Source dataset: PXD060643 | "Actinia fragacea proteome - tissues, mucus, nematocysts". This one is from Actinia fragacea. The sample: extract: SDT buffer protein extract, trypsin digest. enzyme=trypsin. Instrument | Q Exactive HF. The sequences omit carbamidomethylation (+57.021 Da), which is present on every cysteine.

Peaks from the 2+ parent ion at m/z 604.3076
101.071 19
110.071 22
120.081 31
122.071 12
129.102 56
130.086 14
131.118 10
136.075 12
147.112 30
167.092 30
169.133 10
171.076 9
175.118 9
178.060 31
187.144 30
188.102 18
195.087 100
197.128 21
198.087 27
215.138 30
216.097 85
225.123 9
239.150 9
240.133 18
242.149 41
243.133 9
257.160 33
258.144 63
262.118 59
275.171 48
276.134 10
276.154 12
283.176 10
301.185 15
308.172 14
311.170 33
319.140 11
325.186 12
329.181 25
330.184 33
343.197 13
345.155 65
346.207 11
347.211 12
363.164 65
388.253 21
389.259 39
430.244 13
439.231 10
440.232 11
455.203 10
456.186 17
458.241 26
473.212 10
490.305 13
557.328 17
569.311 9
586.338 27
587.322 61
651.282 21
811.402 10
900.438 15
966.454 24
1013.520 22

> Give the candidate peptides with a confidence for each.
GHLDNNPALEK, probability 0.99

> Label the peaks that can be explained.
147.112 (y1); 276.154 (y2); 557.328 (y5); 900.438 (y8); 1013.520 (y9); 195.087 (b2); 308.172 (b3); 651.282 (b6); 129.102 (y1-18); 130.086 (y1-17); 258.144 (y2-18); 167.092 (a2); 110.071 (imm(H))

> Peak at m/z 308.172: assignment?
m/z 308.172 is identified as b3, representing the first 3 residues (GHL), charge 1+.

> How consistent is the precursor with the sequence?
The computed m/z is 604.3069; the error is therefore +1.1 ppm.